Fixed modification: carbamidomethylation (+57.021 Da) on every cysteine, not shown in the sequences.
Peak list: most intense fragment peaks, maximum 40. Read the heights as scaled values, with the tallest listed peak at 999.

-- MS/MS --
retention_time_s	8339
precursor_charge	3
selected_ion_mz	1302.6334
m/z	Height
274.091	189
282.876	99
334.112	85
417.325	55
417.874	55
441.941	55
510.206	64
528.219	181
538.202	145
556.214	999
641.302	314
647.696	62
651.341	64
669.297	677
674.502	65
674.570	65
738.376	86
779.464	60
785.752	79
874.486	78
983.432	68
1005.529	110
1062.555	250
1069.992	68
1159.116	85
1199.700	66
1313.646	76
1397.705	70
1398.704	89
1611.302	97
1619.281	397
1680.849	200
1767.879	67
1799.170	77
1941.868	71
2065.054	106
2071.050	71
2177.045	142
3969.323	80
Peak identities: 528.219 a5, 538.202 b5-H2O, 556.214 b5, 641.302 a6, 651.341 y6, 669.297 b6, 738.376 y7, 1005.529 y10, 1062.555 y11, 1069.992 b19^2, 1397.705 y14, 1398.704 y14 iso1, 1619.281 y31^2, 1680.849 y17, 1767.879 y18, 2177.045 y22
Best match: YN[Ammonia-loss]GTHIPESPLQFYVNHASSPSVTAYGPGLSYGVANK
Confidence in the match: 0.35
Not ruled out: other, probability 0.65
Precursor neutral mass: 3904.878 Da

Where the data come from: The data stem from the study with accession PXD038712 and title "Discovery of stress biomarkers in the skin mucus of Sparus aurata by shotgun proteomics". The specimen is from Sparus aurata. The sample: material: skin mucus; treatment: hypoxia. Enzyme used for proteolysis: trypsin. The mass spectrometer used for acquisition was Q Exactive.